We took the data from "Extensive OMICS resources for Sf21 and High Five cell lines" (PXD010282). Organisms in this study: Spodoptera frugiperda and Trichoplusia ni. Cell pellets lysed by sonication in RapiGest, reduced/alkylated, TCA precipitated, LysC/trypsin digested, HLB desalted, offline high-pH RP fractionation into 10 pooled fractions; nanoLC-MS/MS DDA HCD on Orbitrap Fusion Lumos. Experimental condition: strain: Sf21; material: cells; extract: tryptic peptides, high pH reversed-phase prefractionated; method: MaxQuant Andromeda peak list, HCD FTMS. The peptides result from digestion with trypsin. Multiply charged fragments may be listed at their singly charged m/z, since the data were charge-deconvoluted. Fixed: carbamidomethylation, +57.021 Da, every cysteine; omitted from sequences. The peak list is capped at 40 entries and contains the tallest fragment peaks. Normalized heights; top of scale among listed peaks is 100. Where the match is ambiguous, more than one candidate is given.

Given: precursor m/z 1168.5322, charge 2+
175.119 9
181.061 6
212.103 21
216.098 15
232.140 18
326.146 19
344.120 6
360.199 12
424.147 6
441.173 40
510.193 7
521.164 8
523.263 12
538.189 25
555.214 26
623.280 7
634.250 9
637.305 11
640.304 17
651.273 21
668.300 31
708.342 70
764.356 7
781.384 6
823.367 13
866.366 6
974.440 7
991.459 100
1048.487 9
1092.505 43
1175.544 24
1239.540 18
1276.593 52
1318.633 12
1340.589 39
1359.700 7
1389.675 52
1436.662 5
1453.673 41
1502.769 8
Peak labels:
- y1 +R, 175.119
- y2 +G, 232.140
- y3 +Q, 360.199
- y4 +Y, 523.263
- y5 +N, 637.305
- y6 +A, 708.342
- y7 +D, 823.367
- y9 +PA, 991.459
- y10 +T, 1092.505
- y11 +M(+15.99), 1239.540
- y12 +T, 1340.589
- y13 +L, 1453.673
- b2 +SQ, 216.098
- y9-NH3, 974.440
- y11-CH4SO, 1175.544
- y12-CH4SO, 1276.593
- y13-CH4SO, 1389.675
- y14-CH4SO, 1502.769
- b8-NH3, 866.366
- internal PN, 212.103
- internal PNN, 326.146
- internal NND, 344.120
- internal PNND, 441.173
- internal PNNDN, 555.214
- internal PNNDNI, 668.300
Putative IDs:
#1 SQPNNDNILTM(+15.99)TPADANYQGR (prob. 99%)
Formula: C95H150N30O37S | Bonds covered: 13 of 20 | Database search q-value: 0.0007 | Observed mass: 2335.050 Da